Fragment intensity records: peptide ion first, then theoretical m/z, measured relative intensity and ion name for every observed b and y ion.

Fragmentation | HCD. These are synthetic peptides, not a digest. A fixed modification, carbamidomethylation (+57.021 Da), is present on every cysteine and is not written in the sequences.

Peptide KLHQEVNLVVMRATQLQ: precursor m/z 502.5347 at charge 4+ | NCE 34
147.076 100 y1
242.186 2 b2
260.160 20 y2
368.211 4 b6^2+
425.233 23 b7^2+
481.775 28 b8^2+
531.309 10 b9^2+
560.304 4 y5
580.843 3 b10^2+
589.317 2 y15^3+
636.346 5 b5
810.456 7 b14^2+
849.458 6 b7
874.485 19 b15^2+
962.542 6 b8

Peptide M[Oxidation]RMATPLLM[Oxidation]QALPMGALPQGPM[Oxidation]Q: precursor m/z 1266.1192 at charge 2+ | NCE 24
391.165 10 y3
448.186 16 y4
506.221 2 b4
607.269 13 b5
673.297 100 y6
786.381 11 y7
817.406 3 b7
857.419 3 y8
914.440 5 y9
930.490 7 b8
1042.530 2 b19^2+
1071.041 2 b20^2+
1077.525 2 b9
1142.533 51 y11
1193.085 11 b22^2+
1205.584 3 b10
1255.617 6 y12
1276.621 4 b11
1326.654 3 y13
1389.705 45 b12
1617.798 4 b14
1745.857 6 b16
1858.941 47 b17
1924.969 4 y18

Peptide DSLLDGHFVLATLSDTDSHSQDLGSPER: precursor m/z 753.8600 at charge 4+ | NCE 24
175.119 2 y1
203.066 3 b2
316.150 5 b3
387.193 1 y7^2+
401.214 4 y3
429.234 1 b4
488.246 2 y4
492.743 3 b9^2+
545.268 10 y5
549.285 7 b10^2+
563.268 1 y10^2+
581.931 3 y16^3+
584.803 7 b11^2+
606.784 6 y11^2+
615.613 2 y17^3+
635.327 11 b12^2+
639.292 2 y18^3+
658.352 4 y6
664.297 4 y12^2+
691.869 2 b13^2+
714.821 10 y13^2+
735.385 4 b14^2+
738.342 1 b7
772.335 28 y14^2+
815.851 100 y15^2+
823.726 1 y23^3+
843.423 1 b16^2+
862.069 4 y24^3+
872.393 22 y16^2+
885.410 2 b8
899.763 8 y25^3+
901.437 1 y8
922.917 20 y17^2+
937.458 4 y26^3+
958.435 10 y18^2+
966.469 1 y27^3+
984.479 13 b9
988.469 3 y9
1014.977 3 y19^2+
1097.563 9 b10
1138.046 1 y21^2+
1168.600 7 b11
1178.040 3 b22^2+
1212.560 1 y11
1269.647 5 b12

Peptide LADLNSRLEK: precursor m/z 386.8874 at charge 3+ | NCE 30
147.113 19 y1
185.128 13 b2
276.155 3 y2
300.155 4 b3
373.711 7 y6^2+
430.253 39 y7^2+
487.767 65 y8^2+
523.285 100 y9^2+
545.341 3 y4
632.373 14 y5
746.416 33 y6
770.416 3 b7
859.500 10 y7
974.527 3 y8

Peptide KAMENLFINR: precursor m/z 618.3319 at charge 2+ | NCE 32
175.119 26 y1
200.139 12 b2
289.162 13 y2
331.180 8 b3
402.246 14 y3
460.222 10 b4
549.314 44 y4
574.265 2 b5
662.398 28 y5
687.349 6 b6
776.441 59 y6
834.418 6 b7
905.484 59 y7
947.502 5 b8
1036.524 99 y8
1107.562 100 y9

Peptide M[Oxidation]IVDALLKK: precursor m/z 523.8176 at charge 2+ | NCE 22
147.113 16 y1
261.127 38 b2
275.208 11 y2
360.195 25 b3
388.292 4 y3
393.758 3 y7^2+
475.222 22 b4
501.376 4 y4
546.259 4 b5
572.413 31 y5
659.343 9 b6
687.440 44 y6
772.427 12 b7
786.508 100 y7
899.592 7 y8
900.522 4 b8

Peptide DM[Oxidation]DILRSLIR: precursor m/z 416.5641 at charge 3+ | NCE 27
175.119 5 y1
244.663 1 y4^2+
263.070 4 b2
288.203 4 y2
322.714 8 y5^2+
378.097 3 b3
379.256 28 y6^2+
380.687 1 b6^2+
401.287 1 y3
435.798 38 y7^2+
488.319 5 y4
491.181 1 b4
493.311 100 y8^2+
566.829 5 y9^2+

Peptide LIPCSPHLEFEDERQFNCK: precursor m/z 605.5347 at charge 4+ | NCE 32
147.113 24 y1
227.175 35 b2
307.143 18 y2
421.186 10 y3
426.711 7 y6^2+
491.232 100 y7^2+
548.746 7 y8^2+
584.598 18 y13^3+
613.267 8 y9^2+
616.949 12 y14^3+
645.960 8 y15^3+
686.801 16 y10^2+
696.313 5 y5
699.304 11 y16^3+
731.654 94 y17^3+
751.322 25 y11^2+
807.865 25 y12^2+
852.414 5 y6
876.394 31 y13^2+
924.920 54 y14^2+
926.438 6 b15^2+
968.436 42 y15^2+
981.457 14 y7
1048.452 17 y16^2+
1096.484 8 y8
1372.595 6 y10
1501.638 6 y11

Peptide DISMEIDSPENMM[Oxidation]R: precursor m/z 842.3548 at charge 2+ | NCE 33
175.119 19 y1
229.118 61 b2
316.150 82 b3
322.154 7 y2
440.686 3 y7^2+
447.191 9 b4
453.195 6 y3
567.238 16 y4
576.233 39 b5
689.317 4 b6
696.280 5 y5
793.333 73 y6
880.365 81 y7
995.392 100 y8
1108.476 48 y9
1237.519 36 y10
1368.559 8 y11
1455.591 9 y12

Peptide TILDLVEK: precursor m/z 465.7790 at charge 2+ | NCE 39
147.113 48 y1
215.139 59 b2
276.155 100 y2
375.224 61 y3
443.250 6 b4
488.308 51 y4
603.335 43 y5
716.419 81 y6
829.503 2 y7

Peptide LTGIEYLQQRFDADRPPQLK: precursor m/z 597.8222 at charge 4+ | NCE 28
147.113 6 y1
215.139 22 b2
260.197 2 y2
272.160 4 b3
369.735 3 y6^2+
385.245 2 b4
462.767 6 y8^2+
571.313 5 y14^3+
593.814 16 y10^2+
625.667 13 y15^3+
668.681 38 y16^3+
671.865 2 y11^2+
706.376 11 y17^3+
710.364 3 b18^3+
725.383 100 y18^3+
735.894 3 y12^2+
759.066 39 y19^3+
799.924 4 y13^2+
856.466 8 y14^2+
937.997 11 y15^2+
1002.518 10 y16^2+

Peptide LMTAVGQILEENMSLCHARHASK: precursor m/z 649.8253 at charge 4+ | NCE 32
147.113 15 y1
234.145 7 y2
245.132 13 b2
417.217 8 b4
442.241 7 y4
516.285 8 b5
540.280 5 y9^2+
583.796 13 y10^2+
598.342 7 y5
701.365 14 b7
706.338 34 y12^2+
770.859 49 y13^2+
784.723 10 y21^3+
806.438 10 y7
814.449 6 b8
835.380 100 y14^2+
891.922 80 y15^2+
948.464 25 y16^2+
966.469 14 y8
1012.494 8 y17^2+
1041.004 36 y18^2+
1090.539 4 y19^2+
1166.585 7 y10
1176.581 5 y21^2+